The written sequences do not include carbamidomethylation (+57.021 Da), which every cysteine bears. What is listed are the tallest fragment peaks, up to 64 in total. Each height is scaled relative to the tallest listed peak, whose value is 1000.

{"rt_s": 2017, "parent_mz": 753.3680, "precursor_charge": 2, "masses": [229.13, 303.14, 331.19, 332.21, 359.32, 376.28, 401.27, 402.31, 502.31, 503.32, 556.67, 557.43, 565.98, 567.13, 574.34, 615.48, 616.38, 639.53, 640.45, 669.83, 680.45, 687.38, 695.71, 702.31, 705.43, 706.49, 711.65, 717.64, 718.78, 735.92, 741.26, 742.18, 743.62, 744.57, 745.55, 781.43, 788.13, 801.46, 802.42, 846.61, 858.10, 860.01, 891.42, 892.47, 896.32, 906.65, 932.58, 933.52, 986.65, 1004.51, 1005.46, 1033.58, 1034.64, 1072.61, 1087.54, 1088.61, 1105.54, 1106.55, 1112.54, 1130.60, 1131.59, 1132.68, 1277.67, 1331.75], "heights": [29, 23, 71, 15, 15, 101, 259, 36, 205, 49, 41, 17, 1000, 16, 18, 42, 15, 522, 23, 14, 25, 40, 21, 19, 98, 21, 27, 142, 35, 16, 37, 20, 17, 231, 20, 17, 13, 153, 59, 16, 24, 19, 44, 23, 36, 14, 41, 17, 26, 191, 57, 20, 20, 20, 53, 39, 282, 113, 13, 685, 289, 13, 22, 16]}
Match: DLFPTMGELTPER
Match probability: 99%
Chemical formula: C66H104N16O22S
Monoisotopic mass: 1504.7232 Da
Mass error: -1.2 ppm
Share of listed intensity explained: 81%
Matched peaks: {"b2": 229.13, "b3": 376.28, "y3": 401.27, "y3 iso1": 402.31, "y4": 502.31, "y4 iso1": 503.32, "y10(2+)": 565.98, "b5": 574.34, "y5": 615.48, "y5 iso1": 616.38, "y11(2+)": 639.53, "b6-H2O": 687.38, "b6": 705.43, "b6 iso1": 706.49, "y7": 801.46, "y7 iso1": 802.42, "b8": 891.42, "b8 iso1": 892.47, "y8": 932.58, "y8 iso1": 933.52, "b9-H2O": 986.65, "b9": 1004.51, "b9 iso1": 1005.46, "b10-H2O": 1087.54, "b10-H2O iso1": 1088.61, "b10": 1105.54, "b10 iso1": 1106.55, "y10": 1130.60, "y10 iso1": 1131.59, "y11": 1277.67}

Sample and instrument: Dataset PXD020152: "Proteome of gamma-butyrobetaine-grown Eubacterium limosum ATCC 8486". Source species: Eubacterium limosum. Proteome of Eubacterium limosum grown on gamma-butyrobetaine to identify enzymes for its demethylation. Four biological replicate cultures were analyzed; comparison to lactate-grown cells comes from earlier datasets. Cells lysed (RIPA, urea/thiourea), TCA precipitated, reduced, alkylated, trypsin digested; online 2D LC (high-pH C18 in 8 fractions, then low-pH C18) on Orbitrap Fusion, data-dependent MS/MS. The sample: strain: ATCC 8486; genome: CP019962.1; material: cells; treatment: gamma-butyrobetaine as growth substrate; dose: 50 mM; medium: defined anaerobic low salt medium. The peptides come from proteins digested with trypsin. Source instrument: Orbitrap Fusion. MS2 resolution: low (0.5 m/z tolerance).